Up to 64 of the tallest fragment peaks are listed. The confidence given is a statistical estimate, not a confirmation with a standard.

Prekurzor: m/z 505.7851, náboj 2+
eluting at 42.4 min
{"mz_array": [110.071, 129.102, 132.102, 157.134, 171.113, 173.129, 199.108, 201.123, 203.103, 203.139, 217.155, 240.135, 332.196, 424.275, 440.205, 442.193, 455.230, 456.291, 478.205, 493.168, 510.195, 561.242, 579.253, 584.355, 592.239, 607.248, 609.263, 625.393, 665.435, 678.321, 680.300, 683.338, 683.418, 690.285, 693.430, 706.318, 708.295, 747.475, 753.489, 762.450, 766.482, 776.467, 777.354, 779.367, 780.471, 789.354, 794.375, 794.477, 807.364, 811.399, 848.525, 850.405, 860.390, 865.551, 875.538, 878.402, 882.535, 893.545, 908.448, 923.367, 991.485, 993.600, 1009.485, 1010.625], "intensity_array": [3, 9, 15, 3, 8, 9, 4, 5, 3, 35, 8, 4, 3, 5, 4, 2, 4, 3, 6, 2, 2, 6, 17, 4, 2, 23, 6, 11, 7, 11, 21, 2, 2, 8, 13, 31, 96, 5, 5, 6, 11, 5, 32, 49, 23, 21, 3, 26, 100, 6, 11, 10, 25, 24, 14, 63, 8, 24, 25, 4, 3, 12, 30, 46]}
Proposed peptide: TEPVQPRAL
ID confidence: very likely
Alternative assignments: nothing close
Modifications: none; Molecular formula: C44H75N13O14; Calculated mass: 1009.5556 Da; Error: +0.0 ppm; Share of listed intensity explained: 9%; Bond coverage: 6 of 8; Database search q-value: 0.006; Protein match: Synaptotagmin-13 (SYT13, Q7L8C5); Measured neutral mass: 1009.556 Da; Residues the ladder does not order: T1-E2, P6-R7
Marked peaks: y1 at 132.102, a2 at 203.103, y2 at 203.139, y4 at 456.291, y5 at 584.355, y6 at 683.418, y7 at 780.471
Another precursor seems to contribute: TPQDHEVAL, charge 2, m/z 505.25; its peaks: b2 at 199.108, b4 at 442.193, b5 at 579.253, y6 at 683.338, b6 at 708.295, b7 at 807.364, y7 at 811.399, b8 at 878.402, y8 at 908.448

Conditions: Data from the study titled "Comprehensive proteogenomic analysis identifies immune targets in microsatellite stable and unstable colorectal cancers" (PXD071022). Sample from Homo sapiens. Conditions of this sample: material: primary tumor tissue (large intestine); clinical group: colorectal adenocarcinoma; extract: HLA class I peptides (W6/32 immunoprecipitation). Take into account that no protease digestion was applied to these peptides. The mass spectrometer used for acquisition was Orbitrap Ascend.